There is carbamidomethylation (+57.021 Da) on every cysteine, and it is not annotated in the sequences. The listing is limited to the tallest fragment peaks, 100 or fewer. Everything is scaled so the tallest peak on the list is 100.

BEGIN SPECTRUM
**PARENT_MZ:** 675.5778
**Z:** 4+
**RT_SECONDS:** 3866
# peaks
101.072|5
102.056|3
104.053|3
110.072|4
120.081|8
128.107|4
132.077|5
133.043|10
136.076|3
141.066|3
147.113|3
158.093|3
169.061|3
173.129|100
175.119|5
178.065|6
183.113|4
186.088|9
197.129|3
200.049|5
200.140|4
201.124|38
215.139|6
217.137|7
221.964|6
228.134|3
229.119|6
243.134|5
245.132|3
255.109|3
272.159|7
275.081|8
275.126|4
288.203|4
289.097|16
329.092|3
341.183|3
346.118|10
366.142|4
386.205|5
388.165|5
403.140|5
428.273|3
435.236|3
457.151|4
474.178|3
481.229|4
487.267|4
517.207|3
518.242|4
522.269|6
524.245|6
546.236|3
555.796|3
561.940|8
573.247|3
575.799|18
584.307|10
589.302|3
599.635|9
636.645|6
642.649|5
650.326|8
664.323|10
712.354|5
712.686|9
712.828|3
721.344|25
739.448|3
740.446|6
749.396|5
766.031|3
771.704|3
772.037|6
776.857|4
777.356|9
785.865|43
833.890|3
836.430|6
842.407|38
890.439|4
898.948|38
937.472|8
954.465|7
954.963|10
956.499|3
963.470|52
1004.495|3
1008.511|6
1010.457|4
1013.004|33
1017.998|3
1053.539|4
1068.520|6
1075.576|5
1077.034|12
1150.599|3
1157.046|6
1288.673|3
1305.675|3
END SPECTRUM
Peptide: SIANCQVELLENCGHSVVMERPR as its M+1 isotope [90%]
Calculated monoisotopic mass: 2697.2785 Da
Share of listed intensity explained: 78%
Stretches of unproven order: S1-I2, S16-E20, R21-P22
Assigned peaks:
immonium Q	101.072
immonium E	102.056
immonium M	104.053
immonium H	110.072
immonium C(cam)	133.043
y1-NH3	158.093
a2	173.129
y1	175.119
b2-H2O	183.113
internal AN	186.088
internal QV-CO	200.140
b2	201.124
internal EL-CO	215.139
internal QV	228.134
internal VE	229.119
internal EL	243.134
b3	272.159
internal NC	275.081
internal CQ	289.097
internal ANC	346.118
b4	386.205
internal CQV	388.165
internal NCQ	403.140
y3	428.273
y7-NH3²⁺	435.236
internal ANCQ	474.178
y12³⁺	481.229
y8²⁺	487.267
internal CQVE	517.207
a5	518.242
y13³⁺	524.245
b5	546.236
y9²⁺	555.796
y14³⁺	561.940
y10-NH3²⁺	575.799
y10²⁺	584.307
y15³⁺	599.635
y16³⁺	642.649
y11²⁺	664.323
y12-NH3²⁺	712.828
y12²⁺	721.344
y19³⁺	771.704
y19³⁺ M+1	772.037
y13-H2O²⁺	776.857
y13-NH3²⁺	777.356
y13²⁺	785.865
y14-NH3²⁺	833.890
y14²⁺	842.407
y15-NH3²⁺	890.439
y15²⁺	898.948
y16-H2O²⁺	954.465
y16-NH3²⁺	954.963
y8-NH3	956.499
y16²⁺	963.470
y17-NH3²⁺	1004.495
y17²⁺	1013.004
y18-NH3²⁺	1068.520
y18²⁺	1077.034
y19²⁺	1157.046

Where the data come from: Species of origin: Homo sapiens. The protease used was trypsin. How were the ions fragmented? By HCD.